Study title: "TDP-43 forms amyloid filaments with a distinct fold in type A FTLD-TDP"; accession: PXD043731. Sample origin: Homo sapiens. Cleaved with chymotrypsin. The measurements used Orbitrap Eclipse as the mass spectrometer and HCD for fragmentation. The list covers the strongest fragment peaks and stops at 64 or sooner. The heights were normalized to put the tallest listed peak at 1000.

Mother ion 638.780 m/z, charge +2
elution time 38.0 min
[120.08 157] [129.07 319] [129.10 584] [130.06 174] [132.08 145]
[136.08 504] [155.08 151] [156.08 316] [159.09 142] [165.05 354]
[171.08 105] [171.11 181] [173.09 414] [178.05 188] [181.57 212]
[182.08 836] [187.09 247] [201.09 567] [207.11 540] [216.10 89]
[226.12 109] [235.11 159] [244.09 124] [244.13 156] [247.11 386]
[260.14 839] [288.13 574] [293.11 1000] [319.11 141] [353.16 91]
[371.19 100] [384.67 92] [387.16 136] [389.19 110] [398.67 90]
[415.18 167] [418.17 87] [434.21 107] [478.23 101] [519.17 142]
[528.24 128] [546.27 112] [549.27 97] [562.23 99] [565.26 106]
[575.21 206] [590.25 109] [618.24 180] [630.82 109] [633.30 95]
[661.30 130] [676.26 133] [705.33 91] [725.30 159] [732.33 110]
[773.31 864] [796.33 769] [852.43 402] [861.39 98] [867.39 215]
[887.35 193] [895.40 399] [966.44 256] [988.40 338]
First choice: SFDKSC(cam)AVAEY
How sure: 99%
Modified residues: carbamidomethylation on C6; Formula: C55H81N13O20S; Matched intensity: 32%; Bonds covered: 8 of 10; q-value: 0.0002; Observed mass: 1275.545 Da; Stretches of unproven order: S1-F2, D3-K4
Fragment annotation:
- 120.08: Imm-F
- 136.08: Imm-Y
- 182.08: y1
- 207.11: a2
- 235.11: b2
- 293.11: y2-H2O
- 319.11: internal SC(cam)A
- 398.67: b7²⁺
- 478.23: b4
- 565.26: b5
- 725.30: b6
- 796.33: b7
- 895.40: b8
- 966.44: b9